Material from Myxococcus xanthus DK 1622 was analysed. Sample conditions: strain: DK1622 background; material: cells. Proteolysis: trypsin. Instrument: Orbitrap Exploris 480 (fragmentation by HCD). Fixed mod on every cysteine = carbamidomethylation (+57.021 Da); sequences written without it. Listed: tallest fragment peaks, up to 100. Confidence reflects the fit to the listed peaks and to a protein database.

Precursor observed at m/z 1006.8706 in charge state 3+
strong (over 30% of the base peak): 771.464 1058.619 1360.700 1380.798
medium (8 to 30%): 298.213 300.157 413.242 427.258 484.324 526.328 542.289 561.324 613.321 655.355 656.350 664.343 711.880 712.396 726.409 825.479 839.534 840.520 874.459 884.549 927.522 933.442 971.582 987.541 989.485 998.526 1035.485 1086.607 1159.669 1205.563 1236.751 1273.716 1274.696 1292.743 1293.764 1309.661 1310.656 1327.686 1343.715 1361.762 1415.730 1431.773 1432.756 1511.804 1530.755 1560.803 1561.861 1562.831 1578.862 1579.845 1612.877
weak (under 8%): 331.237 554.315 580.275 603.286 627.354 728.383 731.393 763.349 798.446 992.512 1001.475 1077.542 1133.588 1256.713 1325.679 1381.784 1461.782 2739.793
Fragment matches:
331.237,y3 +LAK
561.324,y5 +TE
771.464,y7 +PI
884.549,y8 +I
971.582,y9 +S
1058.619,y10 +S
1159.669,y11 +T
1273.716,y12 +N
1431.773,y14 +AS
1578.862,y15 +F
298.213,b3 +IIA
427.258,b4 +E
526.328,b5 +V
726.409,b7 +EA
825.479,b8 +V
1327.686,b13
1343.715,y13-17
1309.661,b13-18
1310.656,b13-17
300.157,internal AEV
413.242,internal IAEV
Matches: {"IIAEVEAVTGDQTIFASNTSSIPITELAK": "99%"}
PTMs: none; Calculated mass: 3017.5809 Da; Mass error: +3.0 ppm; Cleavages seen: 16 of 28; From protein: enoyl-CoA hydratase (fadJ, Q1D1F2); Position in protein: 447-475; Residues the ladder does not order: I1-A3, E6-A7, T9-T13, A16-S17, P23-I24, T25-E26, L27-K29